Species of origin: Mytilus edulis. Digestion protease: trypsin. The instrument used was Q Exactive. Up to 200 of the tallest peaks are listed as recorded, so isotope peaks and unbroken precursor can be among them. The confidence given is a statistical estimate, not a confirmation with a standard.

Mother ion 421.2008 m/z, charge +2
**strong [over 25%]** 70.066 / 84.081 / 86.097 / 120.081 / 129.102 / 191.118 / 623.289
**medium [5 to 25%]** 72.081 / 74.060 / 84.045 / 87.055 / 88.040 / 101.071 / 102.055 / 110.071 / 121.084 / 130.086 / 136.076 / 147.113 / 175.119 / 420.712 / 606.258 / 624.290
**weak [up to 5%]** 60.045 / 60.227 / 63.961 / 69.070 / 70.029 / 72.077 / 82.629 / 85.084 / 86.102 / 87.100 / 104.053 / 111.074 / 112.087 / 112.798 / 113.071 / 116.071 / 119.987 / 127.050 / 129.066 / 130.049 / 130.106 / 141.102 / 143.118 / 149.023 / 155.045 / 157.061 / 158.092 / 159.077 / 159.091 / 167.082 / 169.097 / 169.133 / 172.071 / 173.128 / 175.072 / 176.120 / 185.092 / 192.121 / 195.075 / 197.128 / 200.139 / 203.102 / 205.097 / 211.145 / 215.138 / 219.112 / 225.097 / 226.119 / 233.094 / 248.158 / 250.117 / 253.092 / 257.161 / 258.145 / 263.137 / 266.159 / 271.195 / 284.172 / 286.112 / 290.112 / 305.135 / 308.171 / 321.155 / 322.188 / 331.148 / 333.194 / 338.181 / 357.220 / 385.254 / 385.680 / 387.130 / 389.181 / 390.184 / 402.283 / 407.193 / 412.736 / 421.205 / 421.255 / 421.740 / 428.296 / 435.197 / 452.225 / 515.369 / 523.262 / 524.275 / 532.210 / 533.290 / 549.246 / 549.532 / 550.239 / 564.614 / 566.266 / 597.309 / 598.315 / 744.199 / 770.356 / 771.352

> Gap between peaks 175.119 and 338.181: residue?
The residue matching the gap of 163.062 is tyrosine (Y), residue mass 163.063.

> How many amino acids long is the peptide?
7 residues long.

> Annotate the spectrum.
| m/z | ion |
|---|---|
| 175.119 | y1 |
| 338.181 | y2 |
| 452.225 | y3 |
| 566.266 | y4 |
| 623.289 | y5 |
| 770.356 | y6 |
| 385.680 | y6²⁺ |
| 219.112 | b2 |
| 158.092 | y1-NH3 |
| 321.155 | y2-NH3 |
| 435.197 | y3-NH3 |
| 606.258 | y5-NH3 |
| 191.118 | a2 |
| 172.071 | internal-GN |
| 205.097 | internal-FG |
| 286.112 | internal-GNN |
| 87.055 | imm. N |
| 112.087 | imm. R-NH3 |
| 120.081 | imm. F |
| 136.076 | imm. Y |
| 121.084 | imm. F M+1 |
| 176.120 | y1 M+1 |
| 192.121 | a2 M+1 |
| 624.290 | y5 M+1 |
| 771.352 | y6 M+1 |

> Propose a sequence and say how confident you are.
AFGNNYR
Conf.: near certain, 99%
Also possible: n/a

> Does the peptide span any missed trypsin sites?
It has none.

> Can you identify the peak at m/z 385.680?
The peak at m/z 385.680 is y6²⁺: the last 6 residues (FGNNYR), charge 2+.

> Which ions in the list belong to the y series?
y1, y2, y3, y4, y5 and y6.

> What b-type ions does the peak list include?
b2.